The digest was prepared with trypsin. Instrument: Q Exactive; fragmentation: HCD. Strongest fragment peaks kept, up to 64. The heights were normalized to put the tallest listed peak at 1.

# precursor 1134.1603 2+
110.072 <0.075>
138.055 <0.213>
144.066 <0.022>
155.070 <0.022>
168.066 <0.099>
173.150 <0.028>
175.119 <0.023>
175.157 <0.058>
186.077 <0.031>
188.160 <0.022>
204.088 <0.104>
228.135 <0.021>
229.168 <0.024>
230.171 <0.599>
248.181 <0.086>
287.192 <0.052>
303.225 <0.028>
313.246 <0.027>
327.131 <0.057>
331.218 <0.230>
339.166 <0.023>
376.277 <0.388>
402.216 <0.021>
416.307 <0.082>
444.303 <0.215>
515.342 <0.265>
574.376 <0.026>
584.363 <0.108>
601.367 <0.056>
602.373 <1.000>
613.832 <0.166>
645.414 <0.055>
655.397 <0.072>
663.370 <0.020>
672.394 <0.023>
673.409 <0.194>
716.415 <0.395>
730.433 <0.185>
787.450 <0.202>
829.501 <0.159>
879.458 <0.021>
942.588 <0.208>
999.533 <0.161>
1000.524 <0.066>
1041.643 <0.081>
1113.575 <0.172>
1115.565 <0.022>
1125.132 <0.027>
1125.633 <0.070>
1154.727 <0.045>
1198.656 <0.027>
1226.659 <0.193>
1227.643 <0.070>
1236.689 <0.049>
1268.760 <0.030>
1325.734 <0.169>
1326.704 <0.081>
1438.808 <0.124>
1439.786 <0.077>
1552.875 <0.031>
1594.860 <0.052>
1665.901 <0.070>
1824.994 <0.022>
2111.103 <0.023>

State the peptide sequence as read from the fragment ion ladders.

The uncharged mass of the precursor at m/z 1134.1603 (2+) is 2266.306 Da.

In the y series, reading runs from the C-terminus and begins at water plus a proton (19.018):
y1 376.277: +357.259 = K(+229.16)
y ion 716.415: +340.138 = residues not identified by this step
y ion 829.501: +113.086 = L/I
y ion 942.588: +113.087 = L/I
y ion 1041.643: +99.055 = V
y ion 1154.727: +113.084 = L/I
y ion 1268.760: +114.033 = N
What remains between the final y ion and the whole peptide (MH+)? 998.55 = residues not identified by this step

b series read N-terminus first; origin at a proton (1.007):
b1 331.218: +330.211 = T with the terminal +229.16
b2 444.303: +113.085 = L/I
b3 515.342: +71.039 = A
b4 602.373: +87.031 = S
b5 673.409: +71.036 = A
b6 730.433: +57.024 = G
b7 787.450: +57.017 = G
b9 999.533: +212.083 = a mass that would fit D + P
b10 1113.575: +114.042 = N
b11 1226.659: +113.084 = L/I
b12 1325.734: +99.075 = V
b13 1438.808: +113.074 = L/I

Result: [TMT6plex]-TLASAGG[gap 212.083]NLVLL[gap 340.138]K[TMT6plex], incomplete where a mass is shown. L is written for L/I.

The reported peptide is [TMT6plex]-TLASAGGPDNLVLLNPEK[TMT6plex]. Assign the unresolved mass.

The gap of 212.083 is PD, calculated 212.080.
The gap of 340.138 is NPE, calculated 340.138.
Its calculated mass is 2266.294 Da, and the precursor gives 2266.306.

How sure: 99%
What each peak is: internal-NL 228.135, tag ion 230.171, a1 303.225, internal-PDN 327.131, b1 331.218, y1 376.277, a2 416.307, b2 444.303, b3 515.342, a4 574.376, b4-H2O 584.363, b4 602.373, a5 645.414, b5-H2O 655.397, b5 673.409, y4 716.415, b6 730.433, b7 787.450, y5 829.501, y6 942.588, b9 999.533, y7 1041.643, b10 1113.575, p-H2O++ 1125.132, p-NH3++ 1125.633, y8 1154.727, a11 1198.656, b11 1226.659, y9 1268.760, b12 1325.734, b13 1438.808